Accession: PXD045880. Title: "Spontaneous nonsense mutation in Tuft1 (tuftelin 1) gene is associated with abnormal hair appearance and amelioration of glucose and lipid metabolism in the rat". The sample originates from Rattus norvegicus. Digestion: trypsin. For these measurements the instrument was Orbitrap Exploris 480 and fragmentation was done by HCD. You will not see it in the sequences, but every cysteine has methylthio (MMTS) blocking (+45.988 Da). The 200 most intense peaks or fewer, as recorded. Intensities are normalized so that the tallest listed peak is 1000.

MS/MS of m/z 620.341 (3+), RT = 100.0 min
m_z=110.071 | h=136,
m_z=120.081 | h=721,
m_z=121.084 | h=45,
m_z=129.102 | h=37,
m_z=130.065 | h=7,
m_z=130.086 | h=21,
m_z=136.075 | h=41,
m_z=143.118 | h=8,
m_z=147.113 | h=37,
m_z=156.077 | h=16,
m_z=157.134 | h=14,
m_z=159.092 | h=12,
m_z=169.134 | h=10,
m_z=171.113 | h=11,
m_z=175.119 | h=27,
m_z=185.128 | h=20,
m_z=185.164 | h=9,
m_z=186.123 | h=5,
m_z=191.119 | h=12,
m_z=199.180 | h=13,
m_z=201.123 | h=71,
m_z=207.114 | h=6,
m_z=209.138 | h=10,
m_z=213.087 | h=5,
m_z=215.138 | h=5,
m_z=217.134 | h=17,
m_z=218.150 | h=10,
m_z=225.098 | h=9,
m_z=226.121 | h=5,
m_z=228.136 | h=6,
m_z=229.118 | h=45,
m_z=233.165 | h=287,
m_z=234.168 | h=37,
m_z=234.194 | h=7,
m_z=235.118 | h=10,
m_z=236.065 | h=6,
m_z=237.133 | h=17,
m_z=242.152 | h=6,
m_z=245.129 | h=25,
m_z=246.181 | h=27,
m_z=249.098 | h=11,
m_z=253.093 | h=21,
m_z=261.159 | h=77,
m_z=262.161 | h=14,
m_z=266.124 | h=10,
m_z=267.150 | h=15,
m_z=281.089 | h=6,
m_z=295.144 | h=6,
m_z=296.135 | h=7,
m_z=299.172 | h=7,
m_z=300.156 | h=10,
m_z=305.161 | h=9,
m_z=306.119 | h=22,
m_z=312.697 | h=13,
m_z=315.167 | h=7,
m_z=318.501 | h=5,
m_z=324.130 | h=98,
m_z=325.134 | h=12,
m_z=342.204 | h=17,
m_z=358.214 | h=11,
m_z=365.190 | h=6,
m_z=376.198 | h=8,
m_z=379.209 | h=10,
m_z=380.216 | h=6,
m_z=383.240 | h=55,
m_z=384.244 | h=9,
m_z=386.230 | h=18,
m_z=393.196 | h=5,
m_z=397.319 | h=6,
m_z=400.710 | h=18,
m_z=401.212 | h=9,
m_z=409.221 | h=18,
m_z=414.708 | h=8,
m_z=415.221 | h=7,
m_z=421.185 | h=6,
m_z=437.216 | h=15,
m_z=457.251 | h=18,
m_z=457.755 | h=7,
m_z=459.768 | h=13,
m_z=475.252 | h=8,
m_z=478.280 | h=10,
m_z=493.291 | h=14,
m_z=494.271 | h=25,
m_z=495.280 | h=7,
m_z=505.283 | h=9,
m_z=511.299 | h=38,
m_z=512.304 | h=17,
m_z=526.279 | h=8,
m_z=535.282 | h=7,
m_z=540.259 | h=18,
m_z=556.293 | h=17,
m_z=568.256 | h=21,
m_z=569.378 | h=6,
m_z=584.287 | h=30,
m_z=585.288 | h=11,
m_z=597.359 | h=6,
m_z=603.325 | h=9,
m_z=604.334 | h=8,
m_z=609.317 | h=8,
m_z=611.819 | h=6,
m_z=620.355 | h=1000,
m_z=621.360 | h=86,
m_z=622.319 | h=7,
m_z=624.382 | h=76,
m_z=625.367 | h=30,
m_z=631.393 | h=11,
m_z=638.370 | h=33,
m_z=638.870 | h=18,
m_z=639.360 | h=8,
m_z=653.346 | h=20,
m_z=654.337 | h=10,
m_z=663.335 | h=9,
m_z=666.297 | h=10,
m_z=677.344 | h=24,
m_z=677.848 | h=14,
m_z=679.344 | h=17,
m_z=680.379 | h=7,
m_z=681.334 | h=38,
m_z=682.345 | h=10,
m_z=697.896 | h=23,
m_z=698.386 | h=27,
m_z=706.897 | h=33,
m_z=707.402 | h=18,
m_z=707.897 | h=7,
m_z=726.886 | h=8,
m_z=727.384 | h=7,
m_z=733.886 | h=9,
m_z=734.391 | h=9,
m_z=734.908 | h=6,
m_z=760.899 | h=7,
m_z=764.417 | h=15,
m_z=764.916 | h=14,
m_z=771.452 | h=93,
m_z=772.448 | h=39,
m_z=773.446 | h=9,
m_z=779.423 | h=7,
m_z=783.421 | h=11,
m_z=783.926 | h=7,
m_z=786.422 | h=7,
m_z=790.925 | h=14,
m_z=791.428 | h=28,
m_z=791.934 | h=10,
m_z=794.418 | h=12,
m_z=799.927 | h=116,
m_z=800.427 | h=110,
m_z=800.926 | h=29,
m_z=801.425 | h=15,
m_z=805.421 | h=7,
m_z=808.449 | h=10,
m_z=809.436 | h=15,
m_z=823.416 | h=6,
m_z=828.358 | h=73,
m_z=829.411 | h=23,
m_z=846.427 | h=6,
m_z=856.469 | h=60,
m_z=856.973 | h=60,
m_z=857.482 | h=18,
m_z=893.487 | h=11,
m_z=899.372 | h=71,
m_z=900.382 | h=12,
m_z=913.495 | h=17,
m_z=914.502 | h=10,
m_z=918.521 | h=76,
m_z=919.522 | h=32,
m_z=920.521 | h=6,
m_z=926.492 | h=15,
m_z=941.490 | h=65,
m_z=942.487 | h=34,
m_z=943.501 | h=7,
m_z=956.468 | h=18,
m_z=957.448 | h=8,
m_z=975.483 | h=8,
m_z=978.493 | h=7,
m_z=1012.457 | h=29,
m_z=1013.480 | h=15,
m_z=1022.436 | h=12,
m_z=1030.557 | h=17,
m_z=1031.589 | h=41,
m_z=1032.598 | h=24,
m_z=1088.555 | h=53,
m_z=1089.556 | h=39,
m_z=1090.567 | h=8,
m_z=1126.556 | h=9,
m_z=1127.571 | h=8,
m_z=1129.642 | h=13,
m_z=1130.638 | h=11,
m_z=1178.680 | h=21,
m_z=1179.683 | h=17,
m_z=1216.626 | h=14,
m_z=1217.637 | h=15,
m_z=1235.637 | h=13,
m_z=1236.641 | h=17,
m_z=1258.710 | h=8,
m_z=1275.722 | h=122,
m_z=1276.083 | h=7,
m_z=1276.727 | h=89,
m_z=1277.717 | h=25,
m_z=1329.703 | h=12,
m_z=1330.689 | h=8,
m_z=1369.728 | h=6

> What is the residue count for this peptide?
15 residues long.

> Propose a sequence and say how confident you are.
FLADHPFLFFIQHVK (confidence 99%)

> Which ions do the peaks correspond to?
y1 147.113
y2 246.181
y3 383.240
y4 511.299
y5 624.382
y5^2 312.697
y6 771.452
y6^2 386.230
y7 918.521
y7^2 459.768
y8 1031.589
y9 1178.680
y10 1275.722
y10^2 638.370
y11^2 706.897
y12^2 764.417
y13^2 799.927
y14^2 856.469
b2 261.159
b5 584.287
b6 681.334
b7^2 414.708
b8 941.490
b9 1088.555
b10 1235.637
y1-18 129.102
y1-17 130.086
y4-18 493.291
y4-17 494.271
y10-17 1258.710
y11-17^2 698.386
y13-18^2 790.925
b6-18 663.335
b10-18^2 609.317
b11-18 1330.689
a2 233.165
a5 556.293
a6 653.346
a8 913.495
internal-LA-28 157.134
internal-LA 185.128
internal-HV-28 209.138
internal-PF-28 217.134
internal-DH-28 225.098
internal-HP 235.118
internal-HV 237.133
internal-IQ 242.152
internal-PF 245.129
internal-DH 253.093
internal-QH 266.124
internal-FF-28 267.150
internal-FF 295.144
internal-LAD 300.156
internal-ADH 324.130
internal-PFL 358.214
internal-IQH 379.209
internal-ADHP 421.185
internal-LADH 437.216
internal-IQHV 478.280
internal-PFLF 505.283
internal-FIQH 526.279
imm(H) 110.071
imm(F) 120.081
imm(F) iso1 121.084
a2 iso1 234.168
b2 iso1 262.161
internal-ADH iso1 325.134
y3 iso1 384.244
y4 iso1 512.304
b5 iso1 585.288
y10^2 iso1 638.870
y11^2 iso1 707.402
y11^2 iso2 707.897
y12^2 iso1 764.916
y6 iso1 772.448
y6 iso2 773.446
y13^2 iso1 800.427
y13^2 iso2 800.926
y13^2 iso3 801.425
y14^2 iso1 856.973
y14^2 iso2 857.482
a8 iso1 914.502
y7 iso1 919.522
y7 iso2 920.521
b8 iso1 942.487
y8 iso1 1032.598
b9 iso1 1089.556
b9 iso2 1090.567
y9 iso1 1179.683
b10 iso1 1236.641
y10 iso1 1276.727
Probably mixed in: DIIACGFDVNK [z=2] - b2 229.118, b3 342.204, y4 475.252, y5 622.319, y6 679.344, y8 899.372, y9 1012.457